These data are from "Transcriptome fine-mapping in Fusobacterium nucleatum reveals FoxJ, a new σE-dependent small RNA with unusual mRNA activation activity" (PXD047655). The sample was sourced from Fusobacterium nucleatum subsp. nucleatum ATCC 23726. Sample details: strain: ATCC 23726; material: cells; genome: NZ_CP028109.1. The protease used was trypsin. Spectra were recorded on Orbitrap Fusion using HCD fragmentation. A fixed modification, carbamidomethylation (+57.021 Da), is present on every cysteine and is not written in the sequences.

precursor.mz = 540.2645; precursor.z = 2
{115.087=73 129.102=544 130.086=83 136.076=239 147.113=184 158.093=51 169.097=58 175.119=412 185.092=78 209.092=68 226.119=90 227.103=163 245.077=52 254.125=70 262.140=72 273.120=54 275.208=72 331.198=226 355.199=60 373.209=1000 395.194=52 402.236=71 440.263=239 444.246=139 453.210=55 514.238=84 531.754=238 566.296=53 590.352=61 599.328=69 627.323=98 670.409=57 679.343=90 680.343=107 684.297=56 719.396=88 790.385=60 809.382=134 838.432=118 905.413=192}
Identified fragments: Y immonium (136.076); y1-NH3 (158.093); y1 (175.119); b2-NH3 (254.125); y2-NH3 (273.120); y3 (453.210); b4 (514.238); precursor-NH3²⁺ (531.754); y4 (566.296); a5 (599.328); b5 (627.323); y5 (680.343); b6 (790.385); y6 (809.382); b7 (905.413)
Peptide call: NRENLYDR
Est. probability: 99%
PTMs: none
Chemical formula: C44H70N16O16
Precursor error: -1.0 ppm
Intensity explained: 34%
Backbone bonds with an ion: 6 of 7
Source protein: tRNA dimethylallyltransferase (miaA, Q8R5Z6)
Location: 194-201
Species: Fusobacterium nucleatum